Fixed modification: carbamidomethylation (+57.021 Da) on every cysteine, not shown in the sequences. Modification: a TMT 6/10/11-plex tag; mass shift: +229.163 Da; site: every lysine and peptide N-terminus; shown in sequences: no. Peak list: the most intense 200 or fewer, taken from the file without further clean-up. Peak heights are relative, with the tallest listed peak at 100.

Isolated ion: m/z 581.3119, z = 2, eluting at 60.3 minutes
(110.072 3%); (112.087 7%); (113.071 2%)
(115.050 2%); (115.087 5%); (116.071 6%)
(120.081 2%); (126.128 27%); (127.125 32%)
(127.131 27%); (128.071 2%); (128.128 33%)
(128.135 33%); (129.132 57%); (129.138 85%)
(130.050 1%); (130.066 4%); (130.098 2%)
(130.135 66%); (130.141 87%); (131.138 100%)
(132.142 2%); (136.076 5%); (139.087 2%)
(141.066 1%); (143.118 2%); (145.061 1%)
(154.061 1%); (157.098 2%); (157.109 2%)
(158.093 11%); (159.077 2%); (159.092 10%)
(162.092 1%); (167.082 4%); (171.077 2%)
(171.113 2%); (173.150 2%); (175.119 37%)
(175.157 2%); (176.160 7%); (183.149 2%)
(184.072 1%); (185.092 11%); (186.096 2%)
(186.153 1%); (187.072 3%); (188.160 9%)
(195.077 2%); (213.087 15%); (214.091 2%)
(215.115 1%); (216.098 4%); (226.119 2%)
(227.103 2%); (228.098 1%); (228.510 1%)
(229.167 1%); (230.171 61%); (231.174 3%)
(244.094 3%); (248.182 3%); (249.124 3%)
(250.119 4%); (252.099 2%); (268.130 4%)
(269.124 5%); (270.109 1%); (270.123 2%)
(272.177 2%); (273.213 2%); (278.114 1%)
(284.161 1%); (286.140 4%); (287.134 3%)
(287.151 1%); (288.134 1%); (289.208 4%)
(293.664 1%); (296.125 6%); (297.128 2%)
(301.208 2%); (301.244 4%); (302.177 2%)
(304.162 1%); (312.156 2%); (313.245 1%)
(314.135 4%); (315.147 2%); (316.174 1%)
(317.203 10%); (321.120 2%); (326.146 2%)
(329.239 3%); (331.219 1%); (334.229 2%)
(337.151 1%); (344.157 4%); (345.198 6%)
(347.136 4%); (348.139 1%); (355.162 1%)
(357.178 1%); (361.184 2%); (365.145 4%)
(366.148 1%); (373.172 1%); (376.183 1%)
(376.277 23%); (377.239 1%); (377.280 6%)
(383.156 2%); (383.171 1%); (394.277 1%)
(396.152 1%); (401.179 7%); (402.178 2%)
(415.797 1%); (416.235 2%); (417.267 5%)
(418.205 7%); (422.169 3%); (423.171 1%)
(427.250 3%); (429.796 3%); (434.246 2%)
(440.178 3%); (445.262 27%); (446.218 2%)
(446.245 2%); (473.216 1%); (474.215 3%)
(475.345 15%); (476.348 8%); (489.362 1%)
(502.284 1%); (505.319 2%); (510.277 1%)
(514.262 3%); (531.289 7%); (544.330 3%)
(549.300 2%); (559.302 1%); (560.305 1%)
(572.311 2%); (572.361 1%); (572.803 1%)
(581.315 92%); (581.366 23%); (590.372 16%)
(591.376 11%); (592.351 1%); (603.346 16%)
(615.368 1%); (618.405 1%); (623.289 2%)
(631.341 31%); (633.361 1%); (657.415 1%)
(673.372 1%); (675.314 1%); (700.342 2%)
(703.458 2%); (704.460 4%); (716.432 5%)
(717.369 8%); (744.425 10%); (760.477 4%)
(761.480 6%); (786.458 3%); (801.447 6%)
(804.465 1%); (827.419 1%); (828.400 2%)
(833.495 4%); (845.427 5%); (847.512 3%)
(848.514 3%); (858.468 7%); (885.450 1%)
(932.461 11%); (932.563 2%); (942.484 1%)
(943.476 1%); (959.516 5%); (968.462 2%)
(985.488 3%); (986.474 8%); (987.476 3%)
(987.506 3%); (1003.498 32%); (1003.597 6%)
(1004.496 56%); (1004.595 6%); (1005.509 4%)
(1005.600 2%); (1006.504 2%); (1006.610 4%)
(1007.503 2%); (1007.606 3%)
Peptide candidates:
- SQWIGGER	0.99
Modified residues: only the fixed ones | Monoisotopic mass: 1160.6141 Da | Error: -4.2 ppm | Observed mass: 1160.609 Da
Matched peaks: 112.087 imm(R-NH3), 126.128 reporter, 127.125 reporter, 127.131 reporter, 128.128 reporter, 128.135 reporter, 129.132 reporter, 129.138 reporter, 130.135 reporter, 130.141 reporter, 131.138 reporter, 132.142 reporter M+1, 157.109 y1-H2O, 158.093 y1-NH3, 159.092 imm(W), 175.119 y1, 230.171 whole tag, 231.174 whole tag M+1, 244.094 int(GGE), 287.134 y2-NH3, 289.208 a1, 304.162 y2, 317.203 b1, 344.157 y3-NH3, 357.178 int(IGGE), 361.184 y3, 401.179 y4-NH3, 402.178 y4-NH3 M+1, 417.267 a2, 418.205 y4, 427.250 b2-H2O, 445.262 b2, 514.262 y5-NH3, 531.289 y5, 572.311 prec-H2O^2, 572.803 prec-NH3^2, 581.315 prec^2, 603.346 a3, 631.341 b3, 700.342 y6-NH3, 716.432 a4, 717.369 y6, 744.425 b4, 801.447 b5, 827.419 y7-H2O, 828.400 y7-NH3, 845.427 y7, 858.468 b6, 959.516 a7, 987.506 b7

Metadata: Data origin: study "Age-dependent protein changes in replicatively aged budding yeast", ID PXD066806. Organism: Saccharomyces cerevisiae. Sample conditions: strain: BY4743 (diploid); material: isolated nuclei. Protein cleavage by trypsin. Measured on Q Exactive.